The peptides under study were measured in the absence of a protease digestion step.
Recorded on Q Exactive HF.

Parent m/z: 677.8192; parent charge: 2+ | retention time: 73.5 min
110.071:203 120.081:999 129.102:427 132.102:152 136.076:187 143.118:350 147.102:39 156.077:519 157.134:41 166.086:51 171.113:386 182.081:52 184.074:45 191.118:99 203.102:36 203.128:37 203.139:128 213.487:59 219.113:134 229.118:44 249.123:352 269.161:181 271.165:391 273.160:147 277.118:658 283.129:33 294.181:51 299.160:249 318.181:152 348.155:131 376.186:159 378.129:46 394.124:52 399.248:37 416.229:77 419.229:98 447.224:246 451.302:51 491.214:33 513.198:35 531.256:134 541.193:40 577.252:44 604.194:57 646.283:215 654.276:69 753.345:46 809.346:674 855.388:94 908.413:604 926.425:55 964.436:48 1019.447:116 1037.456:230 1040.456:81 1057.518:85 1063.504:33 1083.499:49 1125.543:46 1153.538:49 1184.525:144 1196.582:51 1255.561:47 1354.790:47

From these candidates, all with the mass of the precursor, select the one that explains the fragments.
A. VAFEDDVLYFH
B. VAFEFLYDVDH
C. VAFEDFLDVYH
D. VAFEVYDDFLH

Candidate D: VAFEVYDDFLH. Matches (b and y ions) = 8 for A, 8 for B, 8 for C and 13 for D.

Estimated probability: 99%
Assigned peaks: 110.071 = H immonium, 120.081 = F immonium, 136.076 = Y immonium, 143.118 = a2+, 156.077 = y1+, 171.113 = b2+, 191.118 = int AF-CO, 219.113 = int AF, 229.118 = int EV, 249.123 = int FE-CO, 269.161 = y2+, 277.118 = int FE, 318.181 = b3+, 348.155 = int AFE, 376.186 = int FEV, 378.129 = int DDF, 394.124 = int YDD, 416.229 = y3+, 419.229 = a4+, 447.224 = b4+, 491.214 = int DDFL, 531.256 = y4+, 541.193 = int YDDF, 646.283 = y5+, 809.346 = y6+, 908.413 = y7+, 1019.447 = y8-H2O+, 1037.456 = y8+, 1184.525 = y9+, 1255.561 = y10+